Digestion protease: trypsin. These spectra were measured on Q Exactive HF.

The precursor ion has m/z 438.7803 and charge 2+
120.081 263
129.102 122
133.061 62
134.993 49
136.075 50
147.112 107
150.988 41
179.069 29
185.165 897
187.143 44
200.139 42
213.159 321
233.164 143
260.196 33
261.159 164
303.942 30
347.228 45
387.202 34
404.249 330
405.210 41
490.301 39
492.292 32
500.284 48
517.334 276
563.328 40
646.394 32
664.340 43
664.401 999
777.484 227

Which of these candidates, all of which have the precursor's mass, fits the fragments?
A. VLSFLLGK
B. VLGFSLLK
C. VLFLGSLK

C
Per candidate, the matched b and y ions number 4 for A, 5 for B and 8 for C.

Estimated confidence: secure
Interpreted peaks: 120.081 Imm-F | 129.102 y1-H2O | 147.112 y1 | 185.165 a2 | 213.159 b2 | 233.164 LF-CO internal | 260.196 y2 | 261.159 LF internal | 347.228 y3 | 404.249 y4 | 405.210 FLGS internal | 517.334 y5 | 646.394 y6-H2O | 664.401 y6 | 777.484 y7